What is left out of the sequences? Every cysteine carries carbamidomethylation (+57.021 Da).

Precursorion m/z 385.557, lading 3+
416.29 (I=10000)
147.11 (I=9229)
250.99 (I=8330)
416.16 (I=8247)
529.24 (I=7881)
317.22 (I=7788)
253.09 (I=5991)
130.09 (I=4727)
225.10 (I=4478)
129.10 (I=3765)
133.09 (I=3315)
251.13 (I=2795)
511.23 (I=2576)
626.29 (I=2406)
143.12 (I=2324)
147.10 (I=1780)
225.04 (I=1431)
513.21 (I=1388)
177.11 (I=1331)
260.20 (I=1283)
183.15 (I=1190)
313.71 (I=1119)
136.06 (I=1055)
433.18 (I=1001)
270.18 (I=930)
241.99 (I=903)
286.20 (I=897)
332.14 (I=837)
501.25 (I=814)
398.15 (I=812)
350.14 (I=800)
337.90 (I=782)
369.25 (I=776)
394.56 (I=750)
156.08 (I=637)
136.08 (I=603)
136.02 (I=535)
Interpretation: N[Deamidated]HYIPLVGIK - near certain, 99%
PTMs: deamidation on N1 | Elemental formula: C55H87N13O14 | Matched intensity: 69% | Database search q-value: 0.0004 | Precursor neutral mass: 1153.649 Da
Assignments:
129.10 → y1-H2O+
130.09 → y1-NH3+
136.08 → Y immonium
147.11 → y1+
225.10 → a2+
253.09 → b2+
260.20 → y2+
270.18 → int(LVG)
313.71 → y6++
317.22 → y3+
398.15 → b3-H2O+
416.16 → b3+
416.29 → y4+
501.25 → a4+
511.23 → b4-H2O+
529.24 → b4+
626.29 → b5+

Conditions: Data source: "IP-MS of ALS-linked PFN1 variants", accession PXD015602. The origin of the sample is Homo sapiens. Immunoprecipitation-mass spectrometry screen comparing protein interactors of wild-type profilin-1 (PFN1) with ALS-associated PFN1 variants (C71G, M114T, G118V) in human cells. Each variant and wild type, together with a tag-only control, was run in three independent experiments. The protein sample was treated with trypsin for digestion. Fragmentation: HCD; instrument: Q Exactive.